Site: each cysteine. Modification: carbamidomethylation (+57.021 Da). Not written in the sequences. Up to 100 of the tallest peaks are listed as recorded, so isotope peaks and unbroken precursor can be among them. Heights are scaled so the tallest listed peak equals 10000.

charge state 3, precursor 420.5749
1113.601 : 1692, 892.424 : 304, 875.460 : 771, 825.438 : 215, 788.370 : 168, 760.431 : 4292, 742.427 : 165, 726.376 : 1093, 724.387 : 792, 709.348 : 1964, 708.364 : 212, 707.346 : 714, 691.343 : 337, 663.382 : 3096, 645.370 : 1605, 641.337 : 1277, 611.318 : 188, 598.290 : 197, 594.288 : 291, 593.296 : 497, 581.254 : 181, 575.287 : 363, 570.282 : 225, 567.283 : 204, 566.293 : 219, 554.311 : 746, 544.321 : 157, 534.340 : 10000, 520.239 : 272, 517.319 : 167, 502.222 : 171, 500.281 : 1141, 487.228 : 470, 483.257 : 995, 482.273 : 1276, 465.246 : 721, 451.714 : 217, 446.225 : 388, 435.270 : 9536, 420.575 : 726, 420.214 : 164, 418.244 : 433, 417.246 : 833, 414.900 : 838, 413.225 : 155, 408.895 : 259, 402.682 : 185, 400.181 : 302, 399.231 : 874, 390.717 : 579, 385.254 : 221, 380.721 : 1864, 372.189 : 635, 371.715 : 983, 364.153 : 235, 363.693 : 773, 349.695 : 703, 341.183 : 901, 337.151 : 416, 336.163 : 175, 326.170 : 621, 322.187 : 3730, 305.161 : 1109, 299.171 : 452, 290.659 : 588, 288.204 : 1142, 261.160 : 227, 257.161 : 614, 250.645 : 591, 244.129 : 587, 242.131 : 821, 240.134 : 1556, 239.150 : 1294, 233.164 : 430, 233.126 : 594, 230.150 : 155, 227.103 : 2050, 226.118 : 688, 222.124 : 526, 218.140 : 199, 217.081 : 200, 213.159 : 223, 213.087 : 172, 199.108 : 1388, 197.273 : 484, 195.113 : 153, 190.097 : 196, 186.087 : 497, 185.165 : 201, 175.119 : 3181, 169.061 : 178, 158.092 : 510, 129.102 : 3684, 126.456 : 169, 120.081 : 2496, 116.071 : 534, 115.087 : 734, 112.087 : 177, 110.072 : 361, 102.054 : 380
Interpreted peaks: 175.119 (y1), 322.187 (y2), 435.270 (y3), 218.140 (y3^2), 534.340 (y4), 663.382 (y5), 760.431 (y6), 380.721 (y6^2), 875.460 (y7), 257.161 (b2), 385.254 (b3), 500.281 (b4), 250.645 (b4^2), 299.171 (b5^2), 726.376 (b6), 363.693 (b6^2), 825.438 (b7), 413.225 (b7^2), 158.092 (y1-NH3), 305.161 (y2-NH3), 418.244 (y3-NH3), 517.319 (y4-NH3), 645.370 (y5-H2O), 742.427 (y6-H2O), 371.715 (y6-H2O^2), 1113.601 (y9-H2O), 239.150 (b2-H2O), 240.134 (b2-NH3), 120.081 (b2-H2O^2), 482.273 (b4-H2O), 483.257 (b4-NH3), 242.131 (b4-NH3^2), 290.659 (b5-NH3^2), 708.364 (b6-H2O), 709.348 (b6-NH3), 414.900 (parent-NH3^3), 420.575 (parent^3), 185.165 (VL-CO internal), 199.108 (PE-CO internal), 213.087 (DP internal), 213.159 (VL internal), 227.103 (PE internal), 233.164 (LF-CO internal), 244.129 (KD internal), 261.160 (LF internal), 326.170 (PEV internal), 341.183 (KDP internal), 372.189 (QKD internal), 102.054 (immonium E), 112.087 (immonium R-NH3)
Interpretation: KQKDPEVLFR (near certain)
Mods: none; Chemical formula: C57H94N16O16; Mass error: -0.4 ppm; Bond coverage: 8 of 9; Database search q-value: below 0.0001; Precursor neutral mass: 1258.703 Da
Probable co-eluting peptide: TKSEFLANM[Oxidation]SHEIR, charge 4, m/z 420.46; its peaks: 230.150 (b2), 288.204 (y2), 417.246 (y3), 446.225 (b4), 593.296 (b5), 641.337 (y5), 788.370 (y6)

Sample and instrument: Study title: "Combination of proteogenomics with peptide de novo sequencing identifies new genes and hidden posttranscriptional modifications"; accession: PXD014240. The sample comes from Sordaria macrospora. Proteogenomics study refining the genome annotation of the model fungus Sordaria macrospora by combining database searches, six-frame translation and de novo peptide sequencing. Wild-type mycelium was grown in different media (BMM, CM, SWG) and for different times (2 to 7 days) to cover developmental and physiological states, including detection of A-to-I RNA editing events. Recorded for this sample: strain: R19027 (wild type); genotype: wild type; genome: PRJNA391581; material: mycelium; time: 7 days; medium: BMM liquid medium; method: trypsin digestion, pH 8. Enzyme: trypsin.